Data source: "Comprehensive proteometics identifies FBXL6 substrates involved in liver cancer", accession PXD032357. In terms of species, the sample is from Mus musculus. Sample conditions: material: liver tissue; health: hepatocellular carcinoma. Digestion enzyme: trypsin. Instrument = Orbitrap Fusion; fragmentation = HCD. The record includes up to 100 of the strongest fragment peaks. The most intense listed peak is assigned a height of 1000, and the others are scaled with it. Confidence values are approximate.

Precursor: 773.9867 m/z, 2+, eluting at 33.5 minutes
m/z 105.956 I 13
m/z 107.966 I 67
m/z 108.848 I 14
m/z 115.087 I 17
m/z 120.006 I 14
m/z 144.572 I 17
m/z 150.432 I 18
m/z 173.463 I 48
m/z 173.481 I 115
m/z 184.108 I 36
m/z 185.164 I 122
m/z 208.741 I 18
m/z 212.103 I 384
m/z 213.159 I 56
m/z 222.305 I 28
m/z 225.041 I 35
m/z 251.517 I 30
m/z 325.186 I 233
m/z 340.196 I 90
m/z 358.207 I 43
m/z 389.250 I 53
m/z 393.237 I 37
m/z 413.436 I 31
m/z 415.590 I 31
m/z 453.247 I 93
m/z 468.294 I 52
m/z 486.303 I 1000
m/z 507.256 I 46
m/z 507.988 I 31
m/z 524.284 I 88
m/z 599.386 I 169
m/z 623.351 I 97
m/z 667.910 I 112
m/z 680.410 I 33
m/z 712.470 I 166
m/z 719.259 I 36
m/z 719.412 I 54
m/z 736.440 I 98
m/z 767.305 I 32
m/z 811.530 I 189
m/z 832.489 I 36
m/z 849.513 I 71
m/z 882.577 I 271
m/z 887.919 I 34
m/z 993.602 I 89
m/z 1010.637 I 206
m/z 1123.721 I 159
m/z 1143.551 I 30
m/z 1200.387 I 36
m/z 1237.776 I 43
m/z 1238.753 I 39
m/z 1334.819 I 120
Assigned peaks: 184.108 int. PN-CO, 185.164 a(2), 212.103 int. PN, 213.159 b(2), 325.186 int. LPN, 340.196 int. PK[+114.0429], 389.250 y(2), 453.247 int. PNIQ, 468.294 y(3)-H2O, 486.303 y(3), 524.284 int. PNIQA, 599.386 y(4), 623.351 int. PNIQAV, 667.910 y(11)++, 712.470 y(5), 719.412 b(7)-NH3, 736.440 b(7), 811.530 y(6), 882.577 y(7), 993.602 y(8)-NH3, 1010.637 y(8), 1123.721 y(9), 1237.776 y(10), 1334.819 y(11)
First choice: VLPNIQAVLLPK[+114.0429]K (moderate) / VLPNIQAVLLPKK[+114.0429] (very low)
Too few site-determining ions to place the modification firmly.